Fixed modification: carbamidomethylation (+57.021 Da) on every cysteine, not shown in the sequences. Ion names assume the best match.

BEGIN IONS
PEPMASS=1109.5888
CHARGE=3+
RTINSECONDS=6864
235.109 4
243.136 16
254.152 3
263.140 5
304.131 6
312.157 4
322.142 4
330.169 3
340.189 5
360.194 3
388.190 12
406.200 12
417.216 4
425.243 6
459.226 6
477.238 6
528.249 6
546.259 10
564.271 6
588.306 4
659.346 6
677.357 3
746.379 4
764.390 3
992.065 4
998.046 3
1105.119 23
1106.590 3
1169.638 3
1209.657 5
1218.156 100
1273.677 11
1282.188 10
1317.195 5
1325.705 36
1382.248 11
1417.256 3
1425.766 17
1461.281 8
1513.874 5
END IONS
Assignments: 1513.874: y13 | 992.065: y17²⁺ | 1105.119: y19²⁺ | 1169.638: y20²⁺ | 1218.156: y21²⁺ | 1282.188: y22²⁺ | 1325.705: y23²⁺ | 1382.248: y24²⁺ | 1425.766: y25²⁺ | 1461.281: y26²⁺ | 243.136: b2 | 406.200: b3 | 477.238: b4 | 564.271: b5 | 677.357: b6 | 764.390: b7 | 1209.657: y21-NH3²⁺ | 1273.677: y22-NH3²⁺ | 1317.195: y23-NH3²⁺ | 1417.256: y25-NH3²⁺ | 388.190: b3-H2O | 459.226: b4-H2O | 546.259: b5-H2O | 659.346: b6-H2O | 746.379: b7-H2O | 235.109: YA internal | 304.131: YAS-H2O internal | 322.142: YAS internal
Matches:
  ELYASLSQPEPENQARPVTLEELMVLLTR | 0.90
Modifications: none
Formula: C146H240N38O48S
Calculated mass: 3325.7228 Da
Error: +6.5 ppm
Bond coverage: 11 of 28
From protein: Perilipin (692833, Q2F665)
Position in protein: 236-264
Organism: Bombyx mori
Neutral mass: 3325.745 Da
Residues whose order the peaks leave open: E1-L2, P11-E12, N13-R16, P17-R29

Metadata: Source species: Bombyx mori. Recorded for this sample: material: whole animal; time: egg, freshly laid (white); stage: egg. Proteolytic enzyme: trypsin. For these measurements the instrument was Orbitrap Exploris 480 and fragmentation was done by HCD.